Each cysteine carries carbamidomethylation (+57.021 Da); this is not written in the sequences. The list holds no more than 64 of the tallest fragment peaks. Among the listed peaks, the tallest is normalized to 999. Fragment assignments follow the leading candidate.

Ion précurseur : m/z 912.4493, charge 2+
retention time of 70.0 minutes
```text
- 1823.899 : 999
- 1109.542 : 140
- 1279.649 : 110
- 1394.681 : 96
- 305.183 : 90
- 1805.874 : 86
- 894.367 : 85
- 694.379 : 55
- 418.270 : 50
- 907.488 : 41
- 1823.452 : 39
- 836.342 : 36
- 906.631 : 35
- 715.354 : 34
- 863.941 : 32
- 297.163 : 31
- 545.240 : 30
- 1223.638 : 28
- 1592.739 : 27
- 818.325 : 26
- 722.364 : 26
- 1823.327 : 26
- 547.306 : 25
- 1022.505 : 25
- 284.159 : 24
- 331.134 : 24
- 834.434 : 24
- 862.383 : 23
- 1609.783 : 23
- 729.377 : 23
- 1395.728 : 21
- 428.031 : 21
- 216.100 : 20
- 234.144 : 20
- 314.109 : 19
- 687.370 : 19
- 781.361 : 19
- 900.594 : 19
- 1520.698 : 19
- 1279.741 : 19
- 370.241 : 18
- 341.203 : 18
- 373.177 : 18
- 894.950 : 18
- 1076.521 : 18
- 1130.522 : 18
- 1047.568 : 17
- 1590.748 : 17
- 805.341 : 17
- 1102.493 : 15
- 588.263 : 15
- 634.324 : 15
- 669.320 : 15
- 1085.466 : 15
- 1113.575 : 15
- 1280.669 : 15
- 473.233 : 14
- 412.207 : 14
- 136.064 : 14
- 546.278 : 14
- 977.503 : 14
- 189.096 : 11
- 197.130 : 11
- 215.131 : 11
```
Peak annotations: 197.130 (b2-H2O) | 234.144 (y2) | 284.159 (b3-H2O) | 305.183 (y3) | 418.270 (y4) | 546.278 (y10-H2O²⁺) | 547.306 (y5) | 694.379 (y6) | 715.354 (b7) | 907.488 (y8) | 1022.505 (y9) | 1109.542 (y10) | 1130.522 (b11) | 1279.649 (y12) | 1394.681 (y13) | 1590.748 (b15) | 1592.739 (y15-NH3) | 1609.783 (y15) | 1823.899 (parent)
ID: ITSQDGLSDNVFEIASK
Confidence: 90%
Chemical formula: C78H126N20O30
Precursor error: -5.9 ppm
Share of listed intensity explained: 63%
Bonds covered: 11 of 16
Precursor neutral mass: 1822.884 Da
Residues whose order the peaks leave open: I1-T2, S3-Q4, G6-L7, N10-V11, S16-K17

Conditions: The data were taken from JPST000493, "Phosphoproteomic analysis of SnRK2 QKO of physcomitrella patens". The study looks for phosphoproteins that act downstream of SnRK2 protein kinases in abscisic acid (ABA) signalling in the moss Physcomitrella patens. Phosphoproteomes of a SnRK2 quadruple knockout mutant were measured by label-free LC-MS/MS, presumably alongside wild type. Sample details: organism: Physcomitrella patens. The proteins underwent trypsin digestion. Spectra were acquired on TripleTOF 5600.